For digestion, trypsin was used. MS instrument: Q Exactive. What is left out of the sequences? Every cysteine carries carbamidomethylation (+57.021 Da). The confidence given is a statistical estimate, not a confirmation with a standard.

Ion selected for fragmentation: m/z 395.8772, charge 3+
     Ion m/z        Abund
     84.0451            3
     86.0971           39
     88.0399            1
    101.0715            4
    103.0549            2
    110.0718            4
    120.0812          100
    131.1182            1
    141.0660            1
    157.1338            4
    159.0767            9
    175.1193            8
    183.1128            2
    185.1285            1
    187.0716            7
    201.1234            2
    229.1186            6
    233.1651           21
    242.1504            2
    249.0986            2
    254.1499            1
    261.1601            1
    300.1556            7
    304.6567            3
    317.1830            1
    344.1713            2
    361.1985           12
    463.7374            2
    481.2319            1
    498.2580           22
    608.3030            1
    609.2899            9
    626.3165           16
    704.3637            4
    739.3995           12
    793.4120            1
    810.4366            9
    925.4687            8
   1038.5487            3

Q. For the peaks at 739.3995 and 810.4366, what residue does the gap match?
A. The spacing comes out at 71.0371. That corresponds to alanine (A), residue mass 71.0371.

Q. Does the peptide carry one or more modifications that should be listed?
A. No reportable modification.

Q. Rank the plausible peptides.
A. FLDALQHWR
Confidence in the match: 0.99

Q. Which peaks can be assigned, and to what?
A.
  84.0451 Imm-Q-NH3
  86.0971 Imm-L/I
  88.0399 Imm-D
  101.0715 Imm-Q
  110.0718 Imm-H
  120.0812 Imm-F
  157.1338 int(AL-CO)
  159.0767 int(DA-CO)
  175.1193 y1
  185.1285 int(AL)
  187.0716 int(DA)
  201.1234 int(LD-CO)
  229.1186 int(LD)
  233.1651 a2
  242.1504 int(LQ)
  261.1601 b2
  300.1556 int(LDA)
  344.1713 y2-NH3
  361.1985 y2
  481.2319 y3-NH3
  498.2580 y3
  608.3030 y4-H2O
  609.2899 y4-NH3
  626.3165 y4
  739.3995 y5
  793.4120 y6-NH3
  810.4366 y6
  925.4687 y7
  1038.5487 y8

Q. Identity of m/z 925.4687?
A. Peak m/z 925.4687 -> y7: the last 7 residues (DALQHWR), charge 1+.